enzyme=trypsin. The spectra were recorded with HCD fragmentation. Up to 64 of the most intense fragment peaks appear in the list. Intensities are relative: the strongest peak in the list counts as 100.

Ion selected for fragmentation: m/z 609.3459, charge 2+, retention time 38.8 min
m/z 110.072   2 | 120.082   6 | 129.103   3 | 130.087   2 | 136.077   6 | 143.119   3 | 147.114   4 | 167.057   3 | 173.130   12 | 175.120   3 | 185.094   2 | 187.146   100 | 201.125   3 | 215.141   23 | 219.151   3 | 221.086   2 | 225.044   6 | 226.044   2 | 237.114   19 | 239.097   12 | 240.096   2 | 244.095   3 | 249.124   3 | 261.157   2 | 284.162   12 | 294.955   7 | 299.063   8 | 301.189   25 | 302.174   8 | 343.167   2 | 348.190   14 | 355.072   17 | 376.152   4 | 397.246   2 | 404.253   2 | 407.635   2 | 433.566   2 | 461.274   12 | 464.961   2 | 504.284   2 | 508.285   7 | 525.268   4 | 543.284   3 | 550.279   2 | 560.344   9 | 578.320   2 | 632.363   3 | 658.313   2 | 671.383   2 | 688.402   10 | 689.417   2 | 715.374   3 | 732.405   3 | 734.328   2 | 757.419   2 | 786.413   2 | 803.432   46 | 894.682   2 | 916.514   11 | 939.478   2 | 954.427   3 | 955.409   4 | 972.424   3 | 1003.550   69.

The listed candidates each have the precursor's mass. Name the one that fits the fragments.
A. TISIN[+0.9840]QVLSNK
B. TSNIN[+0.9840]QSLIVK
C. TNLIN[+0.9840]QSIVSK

Pick A, TISIN[+0.9840]QVLSNK. Matches (b and y ions) = 12 for A, 1 for B and 1 for C.

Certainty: 98%
Identified fragments: [(129.103, "y1-H2O"), (130.087, "y1-NH3"), (147.114, "y1"), (173.130, "internal IS-CO"), (187.146, "a2"), (201.125, "internal IS"), (215.141, "b2"), (244.095, "internal N[+0.9840]Q"), (261.157, "y2"), (284.162, "b3-H2O"), (302.174, "b3"), (348.190, "y3"), (397.246, "b4-H2O"), (461.274, "y4"), (560.344, "y5"), (671.383, "y6-NH3"), (688.402, "y6"), (757.419, "b7"), (786.413, "y7-NH3"), (803.432, "y7"), (916.514, "y8"), (1003.550, "y9")]